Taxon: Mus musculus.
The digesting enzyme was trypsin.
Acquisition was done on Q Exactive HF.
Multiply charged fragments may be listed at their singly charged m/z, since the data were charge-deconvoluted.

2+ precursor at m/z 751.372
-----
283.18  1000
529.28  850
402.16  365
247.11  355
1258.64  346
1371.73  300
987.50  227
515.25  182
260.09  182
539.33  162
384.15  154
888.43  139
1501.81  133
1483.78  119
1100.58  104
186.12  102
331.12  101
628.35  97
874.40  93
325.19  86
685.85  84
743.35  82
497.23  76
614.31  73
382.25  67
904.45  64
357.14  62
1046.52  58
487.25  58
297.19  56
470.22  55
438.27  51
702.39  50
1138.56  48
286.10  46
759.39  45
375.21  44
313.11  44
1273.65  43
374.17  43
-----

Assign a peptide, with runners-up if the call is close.
SGDAAIVEMVPGKPM - 0.99

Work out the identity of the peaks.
[(186.12, "internal GK"), (247.11, "y2"), (260.09, "b3"), (283.18, "internal PGK"), (313.11, "b4-18"), (331.12, "b4"), (374.17, "a5"), (375.21, "y3"), (382.25, "internal VPGK"), (384.15, "b5-18"), (402.16, "b5"), (487.25, "a6"), (497.23, "b6-18"), (515.25, "b6"), (529.28, "y5"), (614.31, "b7"), (628.35, "y6"), (743.35, "b8"), (759.39, "y7"), (874.40, "b9"), (888.43, "y8"), (987.50, "y9"), (1100.58, "y10")]